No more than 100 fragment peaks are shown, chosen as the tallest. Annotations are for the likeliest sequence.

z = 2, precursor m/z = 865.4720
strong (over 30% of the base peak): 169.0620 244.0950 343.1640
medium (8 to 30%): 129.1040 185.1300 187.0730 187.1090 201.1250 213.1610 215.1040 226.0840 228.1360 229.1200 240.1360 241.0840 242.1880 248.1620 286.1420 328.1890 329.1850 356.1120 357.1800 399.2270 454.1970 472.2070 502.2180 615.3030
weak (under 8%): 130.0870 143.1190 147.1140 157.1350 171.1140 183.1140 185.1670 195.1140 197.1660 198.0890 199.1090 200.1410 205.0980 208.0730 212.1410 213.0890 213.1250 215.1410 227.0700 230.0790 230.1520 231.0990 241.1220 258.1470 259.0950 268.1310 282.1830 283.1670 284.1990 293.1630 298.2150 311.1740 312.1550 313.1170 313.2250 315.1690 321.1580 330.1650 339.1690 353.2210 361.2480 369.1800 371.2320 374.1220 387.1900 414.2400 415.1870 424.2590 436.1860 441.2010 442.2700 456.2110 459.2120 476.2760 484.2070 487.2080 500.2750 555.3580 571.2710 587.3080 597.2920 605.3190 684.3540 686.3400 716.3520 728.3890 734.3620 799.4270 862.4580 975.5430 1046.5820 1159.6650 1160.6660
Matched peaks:
ion	m/z
y1-H2O	129.1040
y1-NH3	130.0870
int(GL-CO)	143.1190
y1	147.1140
int(LA-CO)	157.1350
b2-H2O	169.0620
int(GL)	171.1140
int(LA)	185.1300
int(VL-CO)	185.1670
b2	187.0730
int(DV-CO)	187.1090
int(LD-CO)	201.1250
int(VL)	213.1610
int(DV)	215.1040
int(IT)	215.1410
b3-H2O	226.0840
int(GGL)	228.1360
int(LD)	229.1200
y2-H2O	230.1520
int(EE-CO)	231.0990
int(KE-H2O)	240.1360
int(EE-H2O)	241.0840
int(LK)	242.1880
b3	244.0950
y2	248.1620
int(KE)	258.1470
int(EE)	259.0950
int(VLA)	284.1990
int(GLD)	286.1420
int(LAL)	298.2150
int(ALK)	313.2250
int(LDV)	328.1890
a4	329.1850
b4-H2O	339.1690
int(GGLD)	343.1640
int(LKE-H2O)	353.2210
int(EED-H2O)	356.1120
b4	357.1800
y3	361.2480
int(KEE-H2O)	369.1800
int(LKE)	371.2320
int(EED)	374.1220
int(KEE)	387.1900
int(DVLA)	399.2270
int(ALKE)	442.2700
b5-H2O	454.1970
int(EDIT)	459.2120
b5	472.2070
y4	476.2760
int(EEDI)	487.2080
int(LKEE)	500.2750
int(KEED)	502.2180
b6	571.2710
y5-H2O	587.3080
y5	605.3190
y6-H2O	716.3520
y6	734.3620
y7	862.4580
y8	975.5430
y9	1046.5820
y10	1159.6650
y10 isotope	1160.6660
Interpretation: (ac)-SGGLDVLALKEEDITK
Conf.: almost certain
Could also be: none in contention
Mass error: +8.6 ppm; Cleavages seen: 14 of 15; Source protein: Small ribosomal subunit protein uS2 (MGAL_10B014739, A0A8B6EKC0); Species: Mytilus galloprovincialis; Observed mass: 1728.929 Da; Residues whose order the peaks leave open: S1-G2

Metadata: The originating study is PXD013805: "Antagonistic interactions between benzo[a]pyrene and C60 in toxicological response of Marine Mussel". This one is from Mytilus galloprovincialis. Digestive gland homogenised in RIPA buffer; 100 µg protein digested by FASP with trypsin, STAGE-tip cleanup; nano RSLC separation, positive ESI on Orbitrap Velos Pro, data-dependent top-10 CID, label-free. Experimental condition: material: digestive gland. The peptides come from proteins digested with trypsin. MS used: LTQ Orbitrap Velos.